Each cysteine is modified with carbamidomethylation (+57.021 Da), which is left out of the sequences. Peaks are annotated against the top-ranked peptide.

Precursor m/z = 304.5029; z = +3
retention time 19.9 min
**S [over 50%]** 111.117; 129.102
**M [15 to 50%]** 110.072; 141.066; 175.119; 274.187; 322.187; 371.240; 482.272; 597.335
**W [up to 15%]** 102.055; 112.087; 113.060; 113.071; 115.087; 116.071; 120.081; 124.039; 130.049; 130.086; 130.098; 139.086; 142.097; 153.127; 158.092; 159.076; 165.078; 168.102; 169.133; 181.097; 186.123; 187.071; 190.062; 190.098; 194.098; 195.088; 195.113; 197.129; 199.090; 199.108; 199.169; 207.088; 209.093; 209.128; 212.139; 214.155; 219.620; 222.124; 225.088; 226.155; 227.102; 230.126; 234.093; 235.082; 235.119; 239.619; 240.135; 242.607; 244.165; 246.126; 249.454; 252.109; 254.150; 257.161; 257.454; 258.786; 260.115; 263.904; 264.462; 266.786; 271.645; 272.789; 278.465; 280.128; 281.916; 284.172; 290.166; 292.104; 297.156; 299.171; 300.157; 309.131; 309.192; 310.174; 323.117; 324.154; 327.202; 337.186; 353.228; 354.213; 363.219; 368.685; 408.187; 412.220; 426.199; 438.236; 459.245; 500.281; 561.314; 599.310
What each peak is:
175.12	y1
371.24	y3
597.34	y5
274.19	y2
482.27	y4-H2O
159.08	a2
102.06	immonium E
158.09	y1-NH3
186.12	y3 2+
354.21	y3-NH3
187.07	b2
257.16	y2-NH3
412.22	b4
112.09	immonium R-NH3
290.17	y5-H2O 2+
299.17	y5 2+
500.28	y4
353.23	y3-H2O
324.15	internal-PEP
363.22	y6 2+
297.16	b3-H2O
Shortlist:
* GEKPEPVR: secure
Modified residues: none | Formula: C39H66N12O13 | Theoretical neutral mass: 910.4872 Da | Precursor error: -0.4 ppm | Explained intensity: 33% | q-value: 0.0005 | Neutral mass: 910.487 Da | Residues the ladder does not order: G1-E2

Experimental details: Source organism: Arabidopsis thaliana. The digest was prepared with trypsin. Recorded with HCD fragmentation (instrument: Q Exactive Plus).